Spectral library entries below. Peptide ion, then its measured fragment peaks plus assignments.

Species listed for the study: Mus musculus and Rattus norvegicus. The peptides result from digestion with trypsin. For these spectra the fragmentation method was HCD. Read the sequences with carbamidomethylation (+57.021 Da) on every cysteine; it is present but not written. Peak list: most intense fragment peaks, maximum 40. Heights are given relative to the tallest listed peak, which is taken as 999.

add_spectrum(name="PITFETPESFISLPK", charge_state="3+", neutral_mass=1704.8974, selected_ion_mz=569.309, data={101.108: (87, "imm. K"), 120.082: (463, "imm. F"), 129.102: (154, "y1-H2O"), 160.818: 81, 173.129: 164, 183.150: (409, "a2"), 193.750: 89, 199.108: (290, "int(TP)"), 211.144: (271, "b2"), 221.129: (190, "int(TF-CO)"), 226.157: (138, "y2-H2O"), 227.104: (310, "int(PE)"), 235.110: (103, "int(SF)"), 244.167: (999, "y2"), 249.126: (150, "int(TF)"), 294.182: (160, "b3-H2O"), 302.792: 435, 312.193: (284, "b3"), 314.138: (101, "int(PES)"), 417.208: 113, 431.268: (127, "a4"), 444.284: (220, "y4"), 459.261: (129, "b4"), 500.778: (117, "y9-NH3++"), 509.280: (122, "y9++"), 557.372: (303, "y5"), 588.305: (223, "b5"), 671.339: (281, "b6-H2O"), 689.356: (165, "b6"), 704.445: (119, "y6"), 791.464: (289, "y7"), 920.521: (156, "y8"), 1397.307: 105, 1729.803: 129, 1758.872: 121})
Confidence: 0.99

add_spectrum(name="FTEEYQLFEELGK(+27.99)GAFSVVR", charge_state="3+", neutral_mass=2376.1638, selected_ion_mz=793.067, data={102.056: (163, "imm. E"), 110.072: 96, 112.076: 545, 120.082: (822, "imm. F"), 129.102: 162, 136.076: (238, "imm. Y"), 175.120: (292, "y1"), 201.125: 87, 214.120: (121, "int(GK(+27.99))"), 215.139: 82, 221.129: (80, "a2"), 228.136: 99, 233.165: (73, "int(LF-CO)"), 249.125: (76, "b2"), 257.161: (73, "y2-NH3"), 259.093: (178, "int(EE)"), 261.160: (90, "int(LF)"), 271.106: 75, 271.140: (82, "int(GK(+27.99)G)"), 274.188: (93, "y2"), 277.119: (148, "int(FE)"), 292.127: 90, 302.781: 222, 406.164: (100, "int(FEE)"), 460.289: (237, "y4"), 507.215: (75, "b4"), 607.361: (373, "y5"), 608.356: 109, 678.393: (207, "y6"), 735.279: 74, 735.417: (999, "y7"), 798.321: 78, 891.507: (240, "y8"), 911.420: (174, "b7"), 912.411: 102, 948.334: 78, 948.531: (862, "y9"), 1058.484: (75, "b8"), 1061.615: (191, "y10"), 1062.596: 94})
Confidence: 0.90

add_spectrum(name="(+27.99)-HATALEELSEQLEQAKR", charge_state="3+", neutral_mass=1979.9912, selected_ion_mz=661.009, data={101.072: (198, "imm. Q"), 102.056: (268, "imm. E"), 110.072: (242, "imm. H"), 120.082: 294, 129.103: 222, 136.076: 129, 166.062: (437, "b1"), 173.129: (999, "int(LS-CO)"), 175.120: (394, "y1"), 197.129: 128, 201.124: (496, "int(LS)"), 209.105: (131, "a2"), 215.140: (185, "int(LE-CO)"), 237.099: (254, "b2"), 243.134: (265, "int(LE)"), 270.146: 378, 272.173: 282, 320.136: (138, "b3-H2O"), 374.252: (128, "y3"), 375.227: 135, 391.171: (207, "b4-H2O"), 409.185: (277, "b4"), 488.248: 210, 502.313: (192, "y4"), 522.274: (180, "b5"), 601.332: (232, "y10++"), 631.354: (335, "y5"), 651.315: (246, "b6"), 652.329: 179, 744.439: (288, "y6"), 780.354: (376, "b7"), 846.408: 169, 872.505: (196, "y7"), 873.487: 131, 878.500: 200, 917.452: 125, 1001.532: (195, "y8"), 1007.541: 126, 1088.570: (339, "y9"), 1120.624: 221})
Confidence: 0.90

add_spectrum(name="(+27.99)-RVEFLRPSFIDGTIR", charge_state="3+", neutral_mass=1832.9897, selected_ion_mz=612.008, data={112.087: (224, "imm. R-NH3"), 115.087: 207, 120.082: (846, "imm. F"), 129.103: 268, 136.076: 218, 147.113: 157, 175.120: (882, "y1"), 185.104: (268, "b1"), 233.166: 166, 302.785: 372, 413.217: (224, "b3"), 415.239: (513, "b6++"), 446.275: (960, "y4"), 560.283: (409, "b4"), 561.297: (432, "y5"), 581.320: (152, "y10++"), 597.329: 225, 606.001: (157, "precursor-H2O+++"), 606.335: (354, "precursor-NH3+++"), 637.865: (185, "y11++"), 665.365: 233, 673.366: (189, "b5"), 674.382: (263, "y6"), 694.873: (778, "b11++"), 695.374: (999, "b11++ M+1"), 711.401: (268, "y12++"), 711.898: (370, "y12++ M+1"), 751.895: 169, 759.909: 221, 765.399: (232, "b13-NH3++"), 773.911: (333, "b13++"), 774.409: (400, "b13++ M+1"), 776.427: 324, 812.443: (248, "b6-NH3"), 816.954: (257, "y14-NH3++"), 821.454: (196, "y7"), 825.955: 248, 830.450: (169, "b14++"), 830.954: (243, "b14++ M+1"), 1005.545: (536, "y9")})
Confidence: 0.85